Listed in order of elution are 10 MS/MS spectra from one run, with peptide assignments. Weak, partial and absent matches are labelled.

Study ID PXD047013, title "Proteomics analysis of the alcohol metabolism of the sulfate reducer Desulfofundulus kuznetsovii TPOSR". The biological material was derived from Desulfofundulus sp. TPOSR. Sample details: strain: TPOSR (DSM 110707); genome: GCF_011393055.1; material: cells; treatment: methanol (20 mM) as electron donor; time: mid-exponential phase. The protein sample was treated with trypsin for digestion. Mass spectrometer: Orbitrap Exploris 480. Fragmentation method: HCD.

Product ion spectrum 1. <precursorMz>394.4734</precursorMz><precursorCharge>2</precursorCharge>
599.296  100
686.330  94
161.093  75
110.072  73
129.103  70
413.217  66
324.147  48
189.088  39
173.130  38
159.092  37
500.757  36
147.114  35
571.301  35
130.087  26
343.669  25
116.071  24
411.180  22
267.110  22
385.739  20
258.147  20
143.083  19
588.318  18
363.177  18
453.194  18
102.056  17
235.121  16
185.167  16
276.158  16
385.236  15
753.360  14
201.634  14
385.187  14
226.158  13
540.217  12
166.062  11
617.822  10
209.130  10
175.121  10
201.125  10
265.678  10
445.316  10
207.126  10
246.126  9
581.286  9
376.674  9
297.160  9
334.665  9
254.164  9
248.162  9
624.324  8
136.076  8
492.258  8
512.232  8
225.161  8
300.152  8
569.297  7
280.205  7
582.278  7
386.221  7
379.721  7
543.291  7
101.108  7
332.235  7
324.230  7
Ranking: unknown

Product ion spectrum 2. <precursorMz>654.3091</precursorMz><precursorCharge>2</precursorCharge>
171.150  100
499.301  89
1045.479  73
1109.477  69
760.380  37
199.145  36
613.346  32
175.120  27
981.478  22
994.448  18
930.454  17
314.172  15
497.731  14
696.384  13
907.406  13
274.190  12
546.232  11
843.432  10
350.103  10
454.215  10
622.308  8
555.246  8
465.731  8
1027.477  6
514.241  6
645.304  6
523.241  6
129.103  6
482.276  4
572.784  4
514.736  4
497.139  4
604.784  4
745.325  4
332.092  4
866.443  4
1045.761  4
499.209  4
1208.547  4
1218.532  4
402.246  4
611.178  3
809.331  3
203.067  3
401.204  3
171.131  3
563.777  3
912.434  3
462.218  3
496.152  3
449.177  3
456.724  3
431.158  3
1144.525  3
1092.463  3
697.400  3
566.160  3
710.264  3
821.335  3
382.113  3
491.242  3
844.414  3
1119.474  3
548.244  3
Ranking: no confident match

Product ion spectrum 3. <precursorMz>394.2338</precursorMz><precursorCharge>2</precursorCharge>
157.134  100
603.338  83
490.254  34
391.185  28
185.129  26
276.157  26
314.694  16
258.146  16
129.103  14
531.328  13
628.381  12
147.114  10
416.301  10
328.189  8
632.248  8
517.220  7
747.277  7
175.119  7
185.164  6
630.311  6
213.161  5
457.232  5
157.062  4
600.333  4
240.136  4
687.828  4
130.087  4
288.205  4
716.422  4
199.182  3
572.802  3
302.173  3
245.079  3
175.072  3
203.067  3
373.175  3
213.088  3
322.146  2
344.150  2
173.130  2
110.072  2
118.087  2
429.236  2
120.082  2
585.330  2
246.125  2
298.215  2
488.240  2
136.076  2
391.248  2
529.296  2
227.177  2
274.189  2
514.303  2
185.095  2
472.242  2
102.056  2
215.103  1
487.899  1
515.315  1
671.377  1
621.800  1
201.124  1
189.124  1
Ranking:
* AIIVDEK | probable, 95%
Identified fragments:
157.134  100 a2
603.338  83 y5
490.254  34 y4
391.185  28 y3
185.129  26 b2
276.157  26 y2
314.694  16 unassigned
258.146  16 y2-H2O
129.103  14 y1-H2O
531.328  13 unassigned
628.381  12 unassigned
147.114  10 y1
416.301  10 unassigned
328.189  8 int. IVD
632.248  8 unassigned
517.220  7 unassigned
747.277  7 unassigned
175.119  7 unassigned
185.164  6 int. IV-CO
630.311  6 unassigned
213.161  5 int. IV
457.232  5 int. IVDE
157.062  4 unassigned
600.333  4 unassigned
240.136  4 unassigned
687.828  4 unassigned
130.087  4 y1-NH3
288.205  4 unassigned
716.422  4 y6
199.182  3 int. II-CO
572.802  3 unassigned
302.173  3 y5++
245.079  3 int. DE
175.072  3 unassigned
203.067  3 unassigned
373.175  3 y3-H2O
213.088  3 unassigned
322.146  2 unassigned
344.150  2 unassigned
173.130  2 unassigned
110.072  2 unassigned
118.087  2 unassigned
429.236  2 unassigned
120.082  2 unassigned
585.330  2 y5-H2O
246.125  2 unassigned
298.215  2 b3
488.240  2 unassigned
136.076  2 unassigned
391.248  2 unassigned
529.296  2 unassigned
227.177  2 int. II
274.189  2 unassigned
514.303  2 unassigned
185.095  2 unassigned
472.242  2 y4-H2O
102.056  2 immonium E
215.103  1 int. VD
487.899  1 unassigned
515.315  1 unassigned
671.377  1 unassigned
621.800  1 unassigned
201.124  1 unassigned
189.124  1 unassigned

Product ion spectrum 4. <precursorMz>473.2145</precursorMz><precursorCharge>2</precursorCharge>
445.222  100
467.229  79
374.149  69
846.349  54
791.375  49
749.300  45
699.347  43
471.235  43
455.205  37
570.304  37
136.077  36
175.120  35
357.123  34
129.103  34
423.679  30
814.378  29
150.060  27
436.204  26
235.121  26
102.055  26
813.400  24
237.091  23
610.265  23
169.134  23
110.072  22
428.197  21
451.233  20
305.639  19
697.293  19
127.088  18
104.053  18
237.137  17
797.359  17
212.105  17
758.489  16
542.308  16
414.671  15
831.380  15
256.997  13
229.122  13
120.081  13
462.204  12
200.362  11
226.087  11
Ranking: unassigned

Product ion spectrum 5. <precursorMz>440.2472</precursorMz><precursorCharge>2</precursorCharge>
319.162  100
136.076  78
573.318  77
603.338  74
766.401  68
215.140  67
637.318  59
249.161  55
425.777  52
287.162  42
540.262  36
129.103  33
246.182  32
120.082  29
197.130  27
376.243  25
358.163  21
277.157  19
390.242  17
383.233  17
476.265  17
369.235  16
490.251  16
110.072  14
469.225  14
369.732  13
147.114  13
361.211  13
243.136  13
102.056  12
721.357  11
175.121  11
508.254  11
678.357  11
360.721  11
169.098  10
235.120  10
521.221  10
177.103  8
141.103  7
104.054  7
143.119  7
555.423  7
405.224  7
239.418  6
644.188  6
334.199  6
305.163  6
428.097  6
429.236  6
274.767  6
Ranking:
* IYIEDVK | probable, 95%
Identified fragments:
319.162  100 unassigned
136.076  78 immonium Y
573.318  77 unassigned
603.338  74 y5
766.401  68 y6
215.140  67 unassigned
637.318  59 unassigned
249.161  55 a2
425.777  52 unassigned
287.162  42 unassigned
540.262  36 unassigned
129.103  33 y1-H2O
246.182  32 y2
120.082  29 unassigned
197.130  27 unassigned
376.243  25 unassigned
358.163  21 int. IED
277.157  19 b2
390.242  17 b3
383.233  17 unassigned
476.265  17 unassigned
369.235  16 unassigned
490.251  16 y4
110.072  14 unassigned
469.225  14 unassigned
369.732  13 unassigned
147.114  13 y1
361.211  13 y3
243.136  13 unassigned
102.056  12 immonium E
721.357  11 unassigned
175.121  11 unassigned
508.254  11 unassigned
678.357  11 unassigned
360.721  11 unassigned
169.098  10 unassigned
235.120  10 unassigned
521.221  10 unassigned
177.103  8 unassigned
141.103  7 unassigned
104.054  7 unassigned
143.119  7 unassigned
555.423  7 unassigned
405.224  7 unassigned
239.418  6 unassigned
644.188  6 unassigned
334.199  6 unassigned
305.163  6 unassigned
428.097  6 unassigned
429.236  6 unassigned
274.767  6 unassigned

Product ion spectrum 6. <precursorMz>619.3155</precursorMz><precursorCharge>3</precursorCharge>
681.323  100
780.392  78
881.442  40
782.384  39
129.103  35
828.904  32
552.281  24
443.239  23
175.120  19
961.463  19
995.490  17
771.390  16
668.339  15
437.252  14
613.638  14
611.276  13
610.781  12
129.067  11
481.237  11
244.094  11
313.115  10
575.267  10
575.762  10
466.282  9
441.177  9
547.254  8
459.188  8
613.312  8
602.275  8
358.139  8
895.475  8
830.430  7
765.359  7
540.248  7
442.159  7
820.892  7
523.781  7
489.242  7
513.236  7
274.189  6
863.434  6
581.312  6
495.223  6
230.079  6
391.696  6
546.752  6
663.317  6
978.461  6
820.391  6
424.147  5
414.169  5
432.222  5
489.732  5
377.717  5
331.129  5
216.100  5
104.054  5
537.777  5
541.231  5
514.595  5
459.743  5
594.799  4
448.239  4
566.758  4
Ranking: no reliable match

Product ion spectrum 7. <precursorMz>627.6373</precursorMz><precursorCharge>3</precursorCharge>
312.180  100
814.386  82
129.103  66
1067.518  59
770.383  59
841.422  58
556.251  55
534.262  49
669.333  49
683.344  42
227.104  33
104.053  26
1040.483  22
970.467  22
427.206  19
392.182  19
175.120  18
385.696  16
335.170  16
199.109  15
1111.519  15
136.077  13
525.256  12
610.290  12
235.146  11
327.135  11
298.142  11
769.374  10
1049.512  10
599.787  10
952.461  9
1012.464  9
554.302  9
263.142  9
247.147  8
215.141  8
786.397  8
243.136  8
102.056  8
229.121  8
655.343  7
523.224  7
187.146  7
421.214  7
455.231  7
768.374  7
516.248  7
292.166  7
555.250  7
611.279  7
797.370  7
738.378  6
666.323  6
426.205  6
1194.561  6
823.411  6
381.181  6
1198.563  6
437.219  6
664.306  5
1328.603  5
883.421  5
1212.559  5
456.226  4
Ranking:
* K(+42.01)YYVEMSPATLEDHR | probable, 85%
* (+42.01)-KYYVEMSPATLEDHR | unlikely, 15%
Identified fragments for the leading candidate:
312.180  100 y2
814.386  82 unassigned
129.103  66 unassigned
1067.518  59 unassigned
770.383  59 y6
841.422  58 y7
556.251  55 y4
534.262  49 unassigned
669.333  49 y5
683.344  42 unassigned
227.104  33 unassigned
104.053  26 immonium M
1040.483  22 b8
970.467  22 unassigned
427.206  19 y3
392.182  19 int. YVE
175.120  18 y1
385.696  16 y6++
335.170  16 y5++
199.109  15 unassigned
1111.519  15 b9
136.077  13 immonium Y
525.256  12 unassigned
610.290  12 unassigned
235.146  11 int. YV-CO
327.135  11 int. YY
298.142  11 unassigned
769.374  10 unassigned
1049.512  10 unassigned
599.787  10 unassigned
952.461  9 unassigned
1012.464  9 unassigned
554.302  9 unassigned
263.142  9 int. YV
247.147  8 unassigned
215.141  8 int. TL
786.397  8 unassigned
243.136  8 int. LE
102.056  8 immonium E
229.121  8 int. VE
655.343  7 unassigned
523.224  7 int. YVEM
187.146  7 int. TL-CO
421.214  7 y7++
455.231  7 unassigned
768.374  7 unassigned
516.248  7 unassigned
292.166  7 unassigned
555.250  7 int. YYVE
611.279  7 unassigned
797.370  7 unassigned
738.378  6 unassigned
666.323  6 unassigned
426.205  6 int. YYV
1194.561  6 b10-H2O
823.411  6 y7-H2O
381.181  6 unassigned
1198.563  6 unassigned
437.219  6 unassigned
664.306  5 unassigned
1328.603  5 unassigned
883.421  5 unassigned
1212.559  5 b10
456.226  4 unassigned

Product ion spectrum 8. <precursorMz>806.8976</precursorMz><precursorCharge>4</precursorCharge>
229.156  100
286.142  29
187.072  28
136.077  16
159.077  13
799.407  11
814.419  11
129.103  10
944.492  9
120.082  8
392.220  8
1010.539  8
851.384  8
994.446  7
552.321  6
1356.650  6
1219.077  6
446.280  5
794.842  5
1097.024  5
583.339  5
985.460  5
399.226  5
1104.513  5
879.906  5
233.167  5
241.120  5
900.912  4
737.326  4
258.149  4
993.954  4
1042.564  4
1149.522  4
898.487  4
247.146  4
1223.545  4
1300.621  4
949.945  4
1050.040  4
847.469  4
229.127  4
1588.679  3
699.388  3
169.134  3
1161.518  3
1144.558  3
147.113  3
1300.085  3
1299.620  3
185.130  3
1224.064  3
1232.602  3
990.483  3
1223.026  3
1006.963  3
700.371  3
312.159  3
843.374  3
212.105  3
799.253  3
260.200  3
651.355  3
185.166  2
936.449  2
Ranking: unidentified

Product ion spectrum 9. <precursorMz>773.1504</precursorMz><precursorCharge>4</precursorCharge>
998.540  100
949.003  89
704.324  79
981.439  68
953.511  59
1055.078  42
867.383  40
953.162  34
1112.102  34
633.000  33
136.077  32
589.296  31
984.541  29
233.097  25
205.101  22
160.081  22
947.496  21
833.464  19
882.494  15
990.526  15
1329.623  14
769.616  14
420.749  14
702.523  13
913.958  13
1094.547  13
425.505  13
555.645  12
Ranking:
* MTPEREKEILERLAEAVLNYDEDAVR | probable, 90%
Identified fragments:
998.540  100 b17++
949.003  89 b16++
704.324  79 y6
981.439  68 y8
953.511  59 unassigned
1055.078  42 b18++
867.383  40 y7
953.162  34 y24+++
1112.102  34 b19++
633.000  33 b16+++
136.077  32 immonium Y
589.296  31 y5
984.541  29 unassigned
233.097  25 b2
205.101  22 a2
160.081  22 unassigned
947.496  21 unassigned
833.464  19 unassigned
882.494  15 unassigned
990.526  15 unassigned
1329.623  14 unassigned
769.616  14 unassigned
420.749  14 unassigned
702.523  13 unassigned
913.958  13 unassigned
1094.547  13 unassigned
425.505  13 unassigned
555.645  12 unassigned

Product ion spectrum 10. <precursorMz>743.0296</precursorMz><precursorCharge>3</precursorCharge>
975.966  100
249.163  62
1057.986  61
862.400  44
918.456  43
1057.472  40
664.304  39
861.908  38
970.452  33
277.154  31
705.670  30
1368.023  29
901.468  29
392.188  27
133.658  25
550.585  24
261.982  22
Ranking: no confident match